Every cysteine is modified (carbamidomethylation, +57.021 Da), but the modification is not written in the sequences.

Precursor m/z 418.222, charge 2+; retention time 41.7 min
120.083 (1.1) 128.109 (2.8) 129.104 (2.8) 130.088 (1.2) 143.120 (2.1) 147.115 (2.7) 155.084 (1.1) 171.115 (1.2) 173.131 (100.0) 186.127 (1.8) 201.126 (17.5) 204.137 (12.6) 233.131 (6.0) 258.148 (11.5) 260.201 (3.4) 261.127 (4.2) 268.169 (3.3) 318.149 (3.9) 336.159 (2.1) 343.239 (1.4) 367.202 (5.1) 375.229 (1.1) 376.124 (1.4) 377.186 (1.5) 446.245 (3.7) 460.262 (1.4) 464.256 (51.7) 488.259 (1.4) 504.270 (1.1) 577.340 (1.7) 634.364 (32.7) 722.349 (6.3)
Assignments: a2 (173.131), b2 (201.126), y6 (722.349), y2 (260.201), y1-18 (129.104), y1 (147.115), int MED (376.124), y1-17 (130.088), y4 (504.270), y3 (375.229)
Likeliest peptide: LSMEDLK (prob. 99%)
Modifications: none | Calculated mass: 834.4157 Da | Intensity explained: 47% | Cleavages seen: 6 of 6 | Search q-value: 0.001

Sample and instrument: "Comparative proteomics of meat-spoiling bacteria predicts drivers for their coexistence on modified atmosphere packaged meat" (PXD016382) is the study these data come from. Recorded for this sample: material: bacterial cells; medium: meat simulation medium; time: exponential growth phase. Digestion protease: trypsin. Run on Q Exactive HF-X, fragmented with HCD.